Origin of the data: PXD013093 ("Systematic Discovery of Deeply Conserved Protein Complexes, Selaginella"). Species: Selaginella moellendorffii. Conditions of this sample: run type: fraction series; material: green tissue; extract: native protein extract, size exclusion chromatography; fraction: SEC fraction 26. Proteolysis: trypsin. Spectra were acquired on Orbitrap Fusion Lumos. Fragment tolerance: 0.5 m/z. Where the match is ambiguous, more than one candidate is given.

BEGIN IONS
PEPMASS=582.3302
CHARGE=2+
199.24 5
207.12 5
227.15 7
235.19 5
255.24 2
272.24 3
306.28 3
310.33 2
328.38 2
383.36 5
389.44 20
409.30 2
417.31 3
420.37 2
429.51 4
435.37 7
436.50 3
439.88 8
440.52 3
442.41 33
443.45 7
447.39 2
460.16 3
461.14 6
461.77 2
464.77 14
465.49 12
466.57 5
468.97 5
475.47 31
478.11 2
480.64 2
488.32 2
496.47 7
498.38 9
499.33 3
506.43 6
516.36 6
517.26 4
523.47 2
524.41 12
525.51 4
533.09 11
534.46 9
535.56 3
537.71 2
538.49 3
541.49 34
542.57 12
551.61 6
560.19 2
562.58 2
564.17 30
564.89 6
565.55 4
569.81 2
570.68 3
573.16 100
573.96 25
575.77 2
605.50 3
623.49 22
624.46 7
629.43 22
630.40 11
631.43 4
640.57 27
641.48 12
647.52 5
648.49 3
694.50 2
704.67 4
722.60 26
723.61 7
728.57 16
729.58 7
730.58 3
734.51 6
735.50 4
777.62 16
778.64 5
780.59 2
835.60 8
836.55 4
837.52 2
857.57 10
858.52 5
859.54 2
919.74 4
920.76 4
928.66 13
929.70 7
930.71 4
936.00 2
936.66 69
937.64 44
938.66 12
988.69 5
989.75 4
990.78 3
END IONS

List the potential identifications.
VDATHVVPGIR (almost certain)

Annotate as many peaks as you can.
y4 (442.41), y5 (541.49), y6 (640.57), y7 (777.62), y7^2+ (389.44), y9^2+ (475.47), y10^2+ (533.09), b5 (524.41), b6 (623.49), b7 (722.60), y3-17 (328.38), b5-18 (506.43), b6-18 (605.50), prec-18^2+ (573.16), y4 isotope (443.45), b5 isotope (525.51), y5 isotope (542.57), b6 isotope (624.46), y6 isotope (641.48), b7 isotope (723.61), y7 isotope (778.64)

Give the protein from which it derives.
oligopeptidase A (SELMODRAFT_439159, D8R0T9), residues 25 to 35 (not unique: other genes encoding it, 1).